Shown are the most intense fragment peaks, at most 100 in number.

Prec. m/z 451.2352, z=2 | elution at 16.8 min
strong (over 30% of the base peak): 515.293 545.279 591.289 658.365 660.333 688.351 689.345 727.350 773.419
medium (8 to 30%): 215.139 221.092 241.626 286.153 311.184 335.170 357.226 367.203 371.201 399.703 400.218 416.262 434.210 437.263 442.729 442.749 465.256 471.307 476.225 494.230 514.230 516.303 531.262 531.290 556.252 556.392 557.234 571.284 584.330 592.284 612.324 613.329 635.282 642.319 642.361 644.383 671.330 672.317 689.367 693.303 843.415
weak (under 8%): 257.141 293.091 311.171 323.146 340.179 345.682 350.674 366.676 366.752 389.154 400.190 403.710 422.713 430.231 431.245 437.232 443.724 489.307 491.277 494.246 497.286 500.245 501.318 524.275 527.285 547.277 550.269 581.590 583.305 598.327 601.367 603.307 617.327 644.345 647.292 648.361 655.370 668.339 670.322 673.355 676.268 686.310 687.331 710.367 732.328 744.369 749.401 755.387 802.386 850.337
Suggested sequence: (cam)-RPPGFDR
ID confidence: high, 85%
Modified residues: carbamidomethylation on the N-terminus
Molecular formula: C39H60N14O11
Monoisotopic mass: 900.4566 Da
Explained intensity: 21%
Cleavages seen: 6 of 6
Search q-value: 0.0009
Protein: Dolichyl-diphosphooligosaccharide--protein glycosyltransferase subunit STT3A (STT3A, P46977)
Position in protein: 656-662
Order not fixed by the main ion series: none
Fragment ions: y4 at 494.230 | y5 at 591.289 | y6 at 688.351 | b2 at 311.184 | b4 at 465.256 | b5 at 612.324 | b6 at 727.350 | y4-H2O at 476.225 | y6-H2O at 670.322 | a4 at 437.263 | a5 at 584.330 | precursor-NH3^2 at 442.729

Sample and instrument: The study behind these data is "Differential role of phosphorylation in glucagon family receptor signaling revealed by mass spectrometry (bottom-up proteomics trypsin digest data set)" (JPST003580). The sample analysed here came from Homo sapiens. enzyme=trypsin.